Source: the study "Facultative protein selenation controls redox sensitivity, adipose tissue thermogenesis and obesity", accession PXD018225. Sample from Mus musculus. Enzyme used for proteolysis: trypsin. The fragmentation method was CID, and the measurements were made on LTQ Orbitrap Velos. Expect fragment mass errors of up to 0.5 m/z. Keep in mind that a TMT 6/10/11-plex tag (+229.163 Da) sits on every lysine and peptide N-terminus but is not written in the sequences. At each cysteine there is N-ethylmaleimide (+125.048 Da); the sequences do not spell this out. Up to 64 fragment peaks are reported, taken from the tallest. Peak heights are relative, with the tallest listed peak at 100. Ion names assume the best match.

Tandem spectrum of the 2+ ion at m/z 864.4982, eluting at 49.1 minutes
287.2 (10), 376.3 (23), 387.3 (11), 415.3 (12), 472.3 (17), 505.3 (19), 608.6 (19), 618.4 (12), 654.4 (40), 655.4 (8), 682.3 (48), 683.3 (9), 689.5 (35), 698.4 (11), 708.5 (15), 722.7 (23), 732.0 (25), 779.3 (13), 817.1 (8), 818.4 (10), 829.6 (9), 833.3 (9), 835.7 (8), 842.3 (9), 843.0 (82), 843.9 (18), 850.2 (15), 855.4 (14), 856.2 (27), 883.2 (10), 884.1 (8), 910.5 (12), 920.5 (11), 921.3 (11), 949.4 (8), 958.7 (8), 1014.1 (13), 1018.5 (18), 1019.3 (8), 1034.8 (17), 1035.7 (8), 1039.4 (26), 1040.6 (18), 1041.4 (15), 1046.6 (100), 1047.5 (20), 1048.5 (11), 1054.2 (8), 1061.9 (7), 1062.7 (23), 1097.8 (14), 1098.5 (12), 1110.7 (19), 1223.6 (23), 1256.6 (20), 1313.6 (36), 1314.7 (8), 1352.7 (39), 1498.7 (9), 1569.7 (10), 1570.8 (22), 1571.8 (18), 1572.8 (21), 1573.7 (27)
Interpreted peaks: 287.2 (b1), 376.3 (y1), 387.3 (a2), 415.3 (b2), 472.3 (b3), 505.3 (y2), 618.4 (y3), 654.4 (a5), 682.3 (b5), 683.3 (b5 M+1), 689.5 (y4), 779.3 (b6), 818.4 (y5), 855.4 (p-H2O++), 910.5 (b7), 949.4 (y6), 1039.4 (b8), 1046.6 (y7), 1047.5 (y7 M+1), 1110.7 (b9), 1223.6 (b10), 1256.6 (y9), 1313.6 (y10), 1314.7 (y10 M+1), 1352.7 (b11)
Suggested sequence: GQGPLPMEAIEK
Certainty: 0.99
Formula: C71[13C]8H132N16[15N]2O22S
Calculated mass: 1726.9693 Da
Precursor error: +7.2 ppm
Intensity explained: 49%
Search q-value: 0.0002
Protein match: Coiled-coil and C2 domain-containing protein 1A (Cc2d1a, Q8K1A6)
Protein positions: 64-75
Organism: Mus musculus
Precursor neutral mass: 1726.982 Da
Stretches of unproven order: P4-L5